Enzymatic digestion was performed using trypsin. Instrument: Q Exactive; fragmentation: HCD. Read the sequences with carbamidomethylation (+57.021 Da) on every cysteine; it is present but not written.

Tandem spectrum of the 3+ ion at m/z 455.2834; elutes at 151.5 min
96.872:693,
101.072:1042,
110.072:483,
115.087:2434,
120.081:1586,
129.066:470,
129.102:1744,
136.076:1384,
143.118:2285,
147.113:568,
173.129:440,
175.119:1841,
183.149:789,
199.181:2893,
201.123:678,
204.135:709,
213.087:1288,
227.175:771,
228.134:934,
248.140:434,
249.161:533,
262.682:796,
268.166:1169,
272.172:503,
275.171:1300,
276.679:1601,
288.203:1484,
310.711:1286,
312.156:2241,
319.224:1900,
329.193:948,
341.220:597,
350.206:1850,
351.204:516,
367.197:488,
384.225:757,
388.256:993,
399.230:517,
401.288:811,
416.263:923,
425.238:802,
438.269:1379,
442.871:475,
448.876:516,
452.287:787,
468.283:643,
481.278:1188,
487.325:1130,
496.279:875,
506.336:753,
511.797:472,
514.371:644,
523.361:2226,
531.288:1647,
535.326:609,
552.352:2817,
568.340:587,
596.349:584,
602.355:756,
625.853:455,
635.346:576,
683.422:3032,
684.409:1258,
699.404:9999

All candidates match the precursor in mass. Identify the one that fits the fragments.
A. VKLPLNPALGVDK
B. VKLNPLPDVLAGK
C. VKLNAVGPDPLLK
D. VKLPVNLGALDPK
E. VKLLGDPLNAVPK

Option B. b and y ions with a match: 4 for A, 10 for B, 2 for C, 1 for D and 1 for E.

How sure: 99%
Interpreted peaks:
y1	147.11
y2	204.14
y3	275.17
y4	388.26
y5	487.33
y6	602.36
y7	699.40
y7(2+)	350.21
b5	552.35
b5(2+)	276.68
y1-H2O	129.10
b4-NH3	438.27
b5-NH3	535.33
b5-NH3(2+)	268.17
int(PDV)	312.16
int(VLAG)	341.22
int(LPDV)	425.24
int(PDVLA)	496.28